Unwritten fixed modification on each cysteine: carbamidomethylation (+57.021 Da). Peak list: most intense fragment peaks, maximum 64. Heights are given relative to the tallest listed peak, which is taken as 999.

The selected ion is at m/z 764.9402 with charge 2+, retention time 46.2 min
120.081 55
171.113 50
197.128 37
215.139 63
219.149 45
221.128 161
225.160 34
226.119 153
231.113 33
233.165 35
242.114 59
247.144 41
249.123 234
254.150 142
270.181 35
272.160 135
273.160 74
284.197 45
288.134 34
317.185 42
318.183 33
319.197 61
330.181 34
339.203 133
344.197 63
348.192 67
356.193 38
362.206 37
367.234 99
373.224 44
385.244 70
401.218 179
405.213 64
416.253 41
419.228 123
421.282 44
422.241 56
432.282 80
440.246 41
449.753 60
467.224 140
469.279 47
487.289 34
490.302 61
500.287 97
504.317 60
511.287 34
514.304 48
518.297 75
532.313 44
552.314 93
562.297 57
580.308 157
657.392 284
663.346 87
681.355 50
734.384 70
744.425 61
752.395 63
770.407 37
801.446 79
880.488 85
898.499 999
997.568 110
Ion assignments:
319.197: y3 +TAK
432.282: y4 +L
657.392: y6 +PQ
744.425: y7 +S
801.446: y8 +G
898.499: y9 +P
449.753: y9(2+)
997.568: y10 +V
171.113: b2 +LG
284.197: b3 +I
385.244: b4 +T
532.313: b5 +F
880.488: y9-18
367.234: b4-18
514.304: b5-18
504.317: a5
242.114: int(PGS)
254.150: int(VPG)
272.160: int(GIT)
330.181: int(TFV-18)
339.203: int(PQL)
344.197: int(FVP)
348.192: int(TFV)
362.206: int(ITF)
401.218: int(FVPG)
419.228: int(GITF)
467.224: int(PGSPQ)
511.287: int(PQLTA)
580.308: int(PGSPQL)
120.081: immonium F
Suggested sequence: LGITFVPGSPQLTAK (very high)
PTMs: none
Precursor error: -0.2 ppm
Backbone bonds with an ion: 10 of 14
Precursor neutral mass: 1527.866 Da
Residues the ladder does not order: L1-G2, P10-Q11, T13-K15

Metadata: Experimental condition: run type: standard. Acquired with HCD fragmentation. Source: synthetic peptides.